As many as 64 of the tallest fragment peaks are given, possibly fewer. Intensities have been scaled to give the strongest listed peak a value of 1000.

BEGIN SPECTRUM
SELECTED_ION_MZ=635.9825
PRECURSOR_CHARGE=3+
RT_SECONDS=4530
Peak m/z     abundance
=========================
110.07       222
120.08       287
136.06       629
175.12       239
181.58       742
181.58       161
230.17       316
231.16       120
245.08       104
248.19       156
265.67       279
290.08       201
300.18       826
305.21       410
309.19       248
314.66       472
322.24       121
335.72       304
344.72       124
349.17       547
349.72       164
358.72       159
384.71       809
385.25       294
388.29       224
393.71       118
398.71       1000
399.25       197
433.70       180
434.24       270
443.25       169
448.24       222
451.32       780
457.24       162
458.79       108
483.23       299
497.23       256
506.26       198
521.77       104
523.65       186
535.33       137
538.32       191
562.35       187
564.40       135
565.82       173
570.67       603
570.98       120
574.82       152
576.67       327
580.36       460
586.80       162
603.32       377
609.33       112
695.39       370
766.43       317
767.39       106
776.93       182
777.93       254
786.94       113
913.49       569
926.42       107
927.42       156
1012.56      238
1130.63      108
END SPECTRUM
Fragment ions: {"y1": 451.32, "y2": 580.36, "y3": 695.39, "y4": 766.43, "y5": 913.49, "y6": 1012.56, "b1++": 231.16, "b2++": 314.66, "b5++": 497.23, "y2-H2O": 562.35, "b2-H3PO4++": 265.67, "b3-H3PO4++": 349.17, "b4-H3PO4++": 398.71, "b5-H3PO4++": 448.24, "b6-H3PO4++": 521.77, "p-H3PO4+++": 603.32, "imm(F)": 120.08, "cleaved tag": 305.21}
ID: [TMTpro]-RS[Phospho]S[Phospho]VVFADEK[TMTpro] (prob. 99%)
Chemical formula: C65[13C]14H132N16[15N]4O29P2
Error: -2.0 ppm
Share of listed intensity explained: 39%
Protein match: Dedicator of cytokinesis protein 2 (Dock2, Q8C3J5)
Protein positions: 1702-1711
Species: Mus musculus

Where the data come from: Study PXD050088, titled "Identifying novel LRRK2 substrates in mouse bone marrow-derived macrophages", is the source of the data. Organism of origin: Mus musculus. Experimental condition: material: bone marrow-derived macrophages. The digesting enzyme was trypsin. Precursors were fragmented using HCD; instrument: Orbitrap Eclipse.